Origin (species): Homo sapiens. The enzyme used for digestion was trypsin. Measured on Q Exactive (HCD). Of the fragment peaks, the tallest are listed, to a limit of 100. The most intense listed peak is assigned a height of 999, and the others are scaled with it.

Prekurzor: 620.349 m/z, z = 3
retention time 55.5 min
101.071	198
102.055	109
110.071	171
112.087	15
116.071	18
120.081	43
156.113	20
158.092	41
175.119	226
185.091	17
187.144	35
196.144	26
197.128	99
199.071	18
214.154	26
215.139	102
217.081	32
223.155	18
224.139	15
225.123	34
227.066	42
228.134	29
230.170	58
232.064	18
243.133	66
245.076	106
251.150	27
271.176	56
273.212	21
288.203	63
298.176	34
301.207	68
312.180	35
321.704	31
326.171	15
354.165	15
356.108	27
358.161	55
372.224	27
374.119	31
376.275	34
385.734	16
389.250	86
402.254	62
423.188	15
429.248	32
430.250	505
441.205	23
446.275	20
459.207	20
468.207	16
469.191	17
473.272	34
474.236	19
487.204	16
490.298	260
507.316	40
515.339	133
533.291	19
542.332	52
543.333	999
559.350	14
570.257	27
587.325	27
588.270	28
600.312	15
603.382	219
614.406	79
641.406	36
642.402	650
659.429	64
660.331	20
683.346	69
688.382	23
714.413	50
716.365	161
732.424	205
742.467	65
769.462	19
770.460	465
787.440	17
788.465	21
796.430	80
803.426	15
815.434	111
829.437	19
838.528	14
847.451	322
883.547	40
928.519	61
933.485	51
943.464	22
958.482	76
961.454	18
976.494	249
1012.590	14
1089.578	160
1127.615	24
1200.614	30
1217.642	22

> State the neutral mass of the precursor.
1858.025 Da, which is the difference m/z − 1.00728 multiplied by 3.

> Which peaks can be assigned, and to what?
m/z 175.119: y1
m/z 288.203: y2
m/z 389.250: y3
m/z 490.298: y4
m/z 603.382: y5
m/z 732.424: y6
m/z 847.451: y7
m/z 976.494: y8
m/z 1089.578: y9
m/z 1217.642: y10
m/z 301.207: b1
m/z 430.250: b2
m/z 543.333: b3
m/z 642.402: b4
m/z 770.460: b5
m/z 883.547: b6
m/z 1012.590: b7
m/z 1127.615: b8
m/z 158.092: y1-NH3
m/z 271.176: y2-NH3
m/z 372.224: y3-NH3
m/z 473.272: y4-NH3
m/z 714.413: y6-H2O
m/z 829.437: y7-H2O
m/z 958.482: y8-H2O
m/z 1200.614: y10-NH3
m/z 600.312: y10-H2O^2+
m/z 273.212: a1
m/z 402.254: a2
m/z 515.339: a3
m/z 614.406: a4
m/z 742.467: a5
m/z 187.144: internal-IT-CO
m/z 197.128: internal-IT-H2O
m/z 215.139: internal-IT
m/z 217.081: internal-ED-CO
m/z 225.123: internal-EL-H2O
m/z 227.066: internal-ED-H2O
m/z 228.134: internal-VQ
m/z 243.133: internal-EL
m/z 245.076: internal-ED
m/z 356.108: internal-EDE-H2O
m/z 358.161: internal-LED
m/z 374.119: internal-EDE
m/z 459.207: internal-DEIT
m/z 487.204: internal-LEDE
m/z 101.071: immonium Q
m/z 102.055: immonium E
m/z 112.087: immonium R-NH3
m/z 230.170: cleaved tag

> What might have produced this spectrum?
(tmt)-AELVQLEDEITTLR
Match probability: 0.99
Likely also present: (tmt)-DELEVIHLIEEHR (3+, m/z 621.00): y2 312.180, b2 474.236, b3 587.325, y5 683.346, b4 716.365, y6 796.430, b5 815.434, b6 928.519, y7 933.485